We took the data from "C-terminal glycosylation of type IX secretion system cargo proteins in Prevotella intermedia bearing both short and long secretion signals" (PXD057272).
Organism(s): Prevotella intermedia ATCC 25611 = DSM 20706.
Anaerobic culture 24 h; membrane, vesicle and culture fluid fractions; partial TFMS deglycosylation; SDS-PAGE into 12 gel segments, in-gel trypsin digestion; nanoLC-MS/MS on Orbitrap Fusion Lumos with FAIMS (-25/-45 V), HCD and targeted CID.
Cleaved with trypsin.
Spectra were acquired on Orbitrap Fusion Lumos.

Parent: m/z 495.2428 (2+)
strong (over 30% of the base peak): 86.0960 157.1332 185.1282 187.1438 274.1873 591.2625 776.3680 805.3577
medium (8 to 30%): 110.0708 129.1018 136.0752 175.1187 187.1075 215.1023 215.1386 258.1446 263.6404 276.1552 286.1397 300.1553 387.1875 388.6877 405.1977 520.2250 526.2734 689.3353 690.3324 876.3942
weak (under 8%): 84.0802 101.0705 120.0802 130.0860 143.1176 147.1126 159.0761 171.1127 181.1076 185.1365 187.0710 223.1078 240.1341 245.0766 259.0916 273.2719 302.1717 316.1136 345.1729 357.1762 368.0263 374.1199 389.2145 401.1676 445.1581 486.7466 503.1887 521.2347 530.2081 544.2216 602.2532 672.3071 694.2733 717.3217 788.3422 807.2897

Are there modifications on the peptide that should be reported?
Nope.

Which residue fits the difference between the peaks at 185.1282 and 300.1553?
Measured gap 115.0271 versus residue mass 115.0269: a match to aspartate (D).

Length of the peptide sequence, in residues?
Peptide length = 9 residues.

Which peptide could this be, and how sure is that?
LADVADEEK (prob. 0.99)

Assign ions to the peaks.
{"K-NH3 immonium": 84.0802, "L/I immonium": 86.0960, "y(1)-H2O": 129.1018, "y(1)-NH3": 130.0860, "internal VA-CO": 143.1176, "y(1)": 147.1126, "a(2)": 157.1332, "internal AD-CO": 159.0761, "internal VA": 171.1127, "b(2)": 185.1282, "internal AD": 187.0710, "internal DV-CO": 187.1075, "internal DV": 215.1023, "internal DE": 245.0766, "y(2)-H2O": 258.1446, "internal EE": 259.0916, "y(2)": 276.1552, "internal ADV": 286.1397, "b(3)": 300.1553, "internal ADE": 316.1136, "internal ADVA": 357.1762, "internal DEE": 374.1199, "y(3)-H2O": 387.1875, "internal DVAD": 401.1676, "y(3)": 405.1977, "internal ADEE": 445.1581, "y(4)": 520.2250, "y(5)": 591.2625, "y(6)": 690.3324, "y(7)": 805.3577, "y(8)": 876.3942}
Looks chimeric with: TLSYHDVR, charge 2, m/z 495.75; its peaks: y(1) 175.1187, b(2) 215.1386, y(2) 274.1873, b(3) 302.1717, y(3) 389.2145, y(4) 526.2734, y(5) 689.3353, b(6) 717.3217, y(6) 776.3680